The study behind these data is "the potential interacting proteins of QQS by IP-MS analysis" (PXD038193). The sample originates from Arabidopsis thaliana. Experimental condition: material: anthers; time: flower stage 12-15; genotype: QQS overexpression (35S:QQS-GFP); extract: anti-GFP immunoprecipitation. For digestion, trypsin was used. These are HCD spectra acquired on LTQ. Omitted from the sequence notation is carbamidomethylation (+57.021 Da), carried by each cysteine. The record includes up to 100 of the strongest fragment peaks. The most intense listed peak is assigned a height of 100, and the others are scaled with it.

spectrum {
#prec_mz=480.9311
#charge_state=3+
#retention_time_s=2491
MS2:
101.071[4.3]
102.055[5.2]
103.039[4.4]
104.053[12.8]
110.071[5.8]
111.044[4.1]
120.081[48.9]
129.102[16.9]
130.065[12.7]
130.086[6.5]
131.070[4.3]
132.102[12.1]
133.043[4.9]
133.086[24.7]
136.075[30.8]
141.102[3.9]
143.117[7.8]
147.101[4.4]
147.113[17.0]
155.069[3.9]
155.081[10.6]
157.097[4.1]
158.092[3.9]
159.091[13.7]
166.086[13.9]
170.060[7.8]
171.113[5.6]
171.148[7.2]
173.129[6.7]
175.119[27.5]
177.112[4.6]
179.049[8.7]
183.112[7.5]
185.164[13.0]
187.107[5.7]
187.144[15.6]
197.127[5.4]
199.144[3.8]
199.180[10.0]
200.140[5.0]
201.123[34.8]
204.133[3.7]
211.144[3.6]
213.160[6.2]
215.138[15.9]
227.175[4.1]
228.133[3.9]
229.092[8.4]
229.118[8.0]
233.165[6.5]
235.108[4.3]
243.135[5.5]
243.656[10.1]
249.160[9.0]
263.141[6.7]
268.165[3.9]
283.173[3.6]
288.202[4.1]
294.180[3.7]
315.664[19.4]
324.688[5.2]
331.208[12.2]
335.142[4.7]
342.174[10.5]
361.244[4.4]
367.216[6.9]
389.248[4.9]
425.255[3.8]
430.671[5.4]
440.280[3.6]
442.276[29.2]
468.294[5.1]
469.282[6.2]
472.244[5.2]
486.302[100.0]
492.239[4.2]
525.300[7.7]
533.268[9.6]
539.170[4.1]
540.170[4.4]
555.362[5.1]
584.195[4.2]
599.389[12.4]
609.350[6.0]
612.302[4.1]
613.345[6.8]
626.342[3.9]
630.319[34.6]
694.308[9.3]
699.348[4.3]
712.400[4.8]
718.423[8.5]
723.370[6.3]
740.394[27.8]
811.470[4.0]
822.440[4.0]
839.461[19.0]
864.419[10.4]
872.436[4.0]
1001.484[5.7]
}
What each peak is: y(1) +R 175.119 | y(3) +VG 331.208 | y(5) +SD 533.268 | y(6) +P 630.319 | y(6)^2 315.664 | b(2) +NN 229.092 | b(3) +L 342.174 | b(8) 811.470 | y(1)-NH3 158.092
Ranking:
  NNLISGVIPSDVGR (prob. 0.65)
Measured neutral mass: 1439.771 Da